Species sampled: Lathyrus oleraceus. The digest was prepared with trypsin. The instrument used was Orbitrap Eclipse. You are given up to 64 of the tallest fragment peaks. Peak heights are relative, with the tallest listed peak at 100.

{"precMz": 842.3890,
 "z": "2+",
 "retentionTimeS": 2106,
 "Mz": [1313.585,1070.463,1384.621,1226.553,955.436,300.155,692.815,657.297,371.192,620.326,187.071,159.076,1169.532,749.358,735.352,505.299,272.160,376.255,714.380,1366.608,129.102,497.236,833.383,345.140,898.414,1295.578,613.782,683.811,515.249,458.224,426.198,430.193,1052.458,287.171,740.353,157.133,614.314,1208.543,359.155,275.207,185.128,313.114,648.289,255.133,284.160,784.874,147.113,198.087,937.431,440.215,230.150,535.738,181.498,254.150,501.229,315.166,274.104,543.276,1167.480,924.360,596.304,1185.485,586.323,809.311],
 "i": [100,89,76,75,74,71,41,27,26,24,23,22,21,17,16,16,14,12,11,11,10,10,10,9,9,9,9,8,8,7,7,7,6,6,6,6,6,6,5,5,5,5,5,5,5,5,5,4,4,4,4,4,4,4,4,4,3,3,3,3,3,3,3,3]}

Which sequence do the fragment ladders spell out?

Given a precursor m/z of 842.3890 and a charge of 2+, the neutral mass equals 1682.763 Da.

y series from the C-terminal end, starting value H2O + H+ (19.018):
y1 147.113: +128.095 = K
y2 275.207: +128.094 = K
y3 376.255: +101.048 = T
y4 505.299: +129.044 = E
y5 620.326: +115.027 = D
y6 735.352: +115.026 = D
y7 898.414: +163.062 = Y
y8 955.436: +57.022 = G
y9 1070.463: +115.027 = D
y10 1169.532: +99.069 = V
y11 1226.553: +57.021 = G
y12 1313.585: +87.032 = S
y13 1384.621: +71.036 = A
How far from the last y ion to MH+? 299.15 = possibly L/I + W (order not shown)

b-ion ladder, read starting at the N-terminus, from a single proton (1.007):
b? 187.071: +186.064 = possibly W, or A + D, or E + G (order not shown)
b? 300.155: +113.084 = L/I
b? 371.192: +71.037 = A
b? 458.224: +87.032 = S
b? 515.249: +57.025 = G
b? 614.314: +99.065 = V

Putting the steps together: <gap 186.064>LASGVDGYDDETKK. This is not a full sequence. Read L as L or I.

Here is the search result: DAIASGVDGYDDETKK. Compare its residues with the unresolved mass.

Gap 186.064 -> DA (186.064)
Total: 1682.764 Da calculated, 1682.763 Da from the precursor.

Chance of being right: 0.99
Peak annotations: {"1313.585": "y12", "1070.463": "y9", "1384.621": "y13", "1226.553": "y11", "955.436": "y8", "300.155": "b3", "692.815": "y13(2+)", "657.297": "y12(2+)", "371.192": "b4", "620.326": "y5", "187.071": "b2", "159.076": "a2", "1169.532": "y10", "749.358": "y14(2+)", "735.352": "y6", "505.299": "y4", "272.160": "a3", "376.255": "y3", "1366.608": "y13-H2O", "129.102": "y1-H2O", "497.236": "b6-H2O", "833.383": "prec-H2O(2+)", "898.414": "y7", "1295.578": "y12-H2O", "613.782": "y11(2+)", "683.811": "y13-H2O(2+)", "515.249": "b6", "458.224": "b5", "1052.458": "y9-H2O", "740.353": "y14-H2O(2+)", "157.133": "int(AI-CO)", "614.314": "b7", "1208.543": "y11-H2O", "359.155": "int(SGVD)", "275.207": "y2", "185.128": "int(AI)", "648.289": "y12-H2O(2+)", "784.874": "y15(2+)", "147.113": "y1", "937.431": "y8-H2O", "440.215": "b5-H2O", "230.150": "int(TK)", "535.738": "y9(2+)", "315.166": "int(ASGV)", "596.304": "b7-H2O", "586.323": "a7"}